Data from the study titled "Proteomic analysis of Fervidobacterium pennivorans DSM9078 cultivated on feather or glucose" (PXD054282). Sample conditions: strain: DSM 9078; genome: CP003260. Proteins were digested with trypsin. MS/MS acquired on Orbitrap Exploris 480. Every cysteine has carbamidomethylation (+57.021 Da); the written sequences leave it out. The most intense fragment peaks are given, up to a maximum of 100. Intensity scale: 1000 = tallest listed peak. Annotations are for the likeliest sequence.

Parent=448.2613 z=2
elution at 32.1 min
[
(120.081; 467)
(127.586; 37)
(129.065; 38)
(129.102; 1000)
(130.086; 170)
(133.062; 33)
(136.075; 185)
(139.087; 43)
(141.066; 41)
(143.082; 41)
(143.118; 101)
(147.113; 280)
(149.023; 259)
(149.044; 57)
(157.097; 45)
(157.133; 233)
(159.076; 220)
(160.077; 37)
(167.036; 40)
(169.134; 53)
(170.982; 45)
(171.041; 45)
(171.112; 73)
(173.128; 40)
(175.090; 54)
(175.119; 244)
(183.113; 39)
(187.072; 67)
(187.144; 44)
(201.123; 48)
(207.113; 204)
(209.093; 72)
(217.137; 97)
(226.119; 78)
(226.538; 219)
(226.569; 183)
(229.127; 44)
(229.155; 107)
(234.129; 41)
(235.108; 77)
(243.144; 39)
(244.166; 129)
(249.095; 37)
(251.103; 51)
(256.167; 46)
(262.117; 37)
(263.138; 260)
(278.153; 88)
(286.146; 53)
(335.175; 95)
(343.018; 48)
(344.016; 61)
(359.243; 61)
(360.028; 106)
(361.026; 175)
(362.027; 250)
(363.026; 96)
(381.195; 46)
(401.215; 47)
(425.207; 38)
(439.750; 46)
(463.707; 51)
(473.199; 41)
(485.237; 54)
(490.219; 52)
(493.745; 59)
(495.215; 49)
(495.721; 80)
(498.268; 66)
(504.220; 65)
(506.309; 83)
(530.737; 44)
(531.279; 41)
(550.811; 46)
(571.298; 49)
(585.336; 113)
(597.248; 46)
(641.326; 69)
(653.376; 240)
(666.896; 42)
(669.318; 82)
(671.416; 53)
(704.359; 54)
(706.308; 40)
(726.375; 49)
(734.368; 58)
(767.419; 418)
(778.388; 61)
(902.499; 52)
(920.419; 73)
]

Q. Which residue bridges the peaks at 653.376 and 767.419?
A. The spacing comes out at 114.043. That corresponds to asparagine (N), residue mass 114.043.

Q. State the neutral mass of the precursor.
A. 894.508 Da, found by subtracting 1.00728 from the m/z and multiplying the difference by 2.

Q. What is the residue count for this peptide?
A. Length: 7 residues.

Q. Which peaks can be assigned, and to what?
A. immonium F 120.081 | y6 767.419 | y1 175.119 | y5 653.376 | y4 506.309 | b2-NH3 226.119 | y3 359.243 | prec-NH3^2 439.750 | y2-NH3 229.127 | b2 243.144

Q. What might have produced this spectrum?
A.
1. KNFFIAR: almost certain

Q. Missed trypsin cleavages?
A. Cleavage did not occur after K1; the total is 1.

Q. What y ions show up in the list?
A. y1, y3, y4, y5 and y6.